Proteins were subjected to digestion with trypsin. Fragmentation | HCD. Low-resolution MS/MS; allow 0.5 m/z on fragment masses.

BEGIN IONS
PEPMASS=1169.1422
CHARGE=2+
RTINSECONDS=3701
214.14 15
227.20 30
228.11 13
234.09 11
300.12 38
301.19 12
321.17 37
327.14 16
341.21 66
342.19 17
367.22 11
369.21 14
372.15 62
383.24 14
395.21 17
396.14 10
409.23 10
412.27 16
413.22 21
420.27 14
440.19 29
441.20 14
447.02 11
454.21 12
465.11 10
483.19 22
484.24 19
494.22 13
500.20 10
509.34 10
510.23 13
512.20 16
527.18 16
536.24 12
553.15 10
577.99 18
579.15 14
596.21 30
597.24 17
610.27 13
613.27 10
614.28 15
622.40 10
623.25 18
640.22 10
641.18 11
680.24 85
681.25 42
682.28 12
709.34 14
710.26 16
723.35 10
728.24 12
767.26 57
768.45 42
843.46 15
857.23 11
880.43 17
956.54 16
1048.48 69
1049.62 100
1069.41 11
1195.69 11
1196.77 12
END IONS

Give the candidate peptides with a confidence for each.
IINVSSISGLTGFPALSPYVSSK
Conf.: confident

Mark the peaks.
227.20 [b2], 234.09 [y2], 321.17 [y3], 341.21 [b3], 412.27 [a4], 420.27 [y4], 440.19 [b4], 509.34 [b5-H2O], 510.23 [b5-NH3], 527.18 [b5], 596.21 [b6-H2O], 614.28 [b6], 680.24 [y6], 681.25 [y6 13C], 709.34 [b7-H2O], 710.26 [b7-NH3], 767.26 [y7], 843.46 [a9], 880.43 [y8], 956.54 [a10], 1048.48 [y10], 1195.69 [y11]

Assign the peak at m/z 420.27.
mz=420.27; ion=y4; description=the last 4 residues (VSSK), charge 1+

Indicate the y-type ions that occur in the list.
y2, y3, y4, y6, y7, y8, y10 and y11.

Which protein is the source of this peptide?
Uncharacterized oxidoreductase YusZ (yusZ, P37959), residues 134 to 156.